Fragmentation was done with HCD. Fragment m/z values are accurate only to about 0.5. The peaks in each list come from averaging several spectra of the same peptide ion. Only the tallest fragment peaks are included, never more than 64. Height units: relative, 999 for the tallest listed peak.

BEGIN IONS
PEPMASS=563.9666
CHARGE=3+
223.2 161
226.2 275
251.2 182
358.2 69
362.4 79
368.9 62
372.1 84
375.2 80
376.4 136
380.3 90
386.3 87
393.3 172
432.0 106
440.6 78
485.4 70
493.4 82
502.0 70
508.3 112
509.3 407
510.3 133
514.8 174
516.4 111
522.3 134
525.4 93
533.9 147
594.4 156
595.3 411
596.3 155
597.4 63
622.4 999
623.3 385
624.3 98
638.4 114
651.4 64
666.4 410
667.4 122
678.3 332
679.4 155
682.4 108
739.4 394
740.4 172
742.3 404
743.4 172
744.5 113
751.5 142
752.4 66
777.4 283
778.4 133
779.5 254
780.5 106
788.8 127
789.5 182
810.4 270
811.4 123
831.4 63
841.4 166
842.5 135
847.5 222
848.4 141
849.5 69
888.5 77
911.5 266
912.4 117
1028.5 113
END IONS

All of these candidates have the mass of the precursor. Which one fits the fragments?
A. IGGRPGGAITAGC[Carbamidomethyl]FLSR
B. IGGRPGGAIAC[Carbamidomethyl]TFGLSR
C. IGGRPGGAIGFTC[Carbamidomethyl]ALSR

The answer is IGGRPGGAITAGC[Carbamidomethyl]FLSR, option A. A count of matched b and y ions gives 11 for A, 7 for B and 8 for C.

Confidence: confident
Interpreted peaks:
y3 375.2
y4 522.3
y5 682.4
y6 739.4
y7 810.4
y8 911.5
b7 595.3
b8 666.4
b9 779.5
y3-NH3 358.2
b7 isotope 596.3
b8 isotope 667.4
y6 isotope 740.4
b9 isotope 780.5
y7 isotope 811.4
y8 isotope 912.4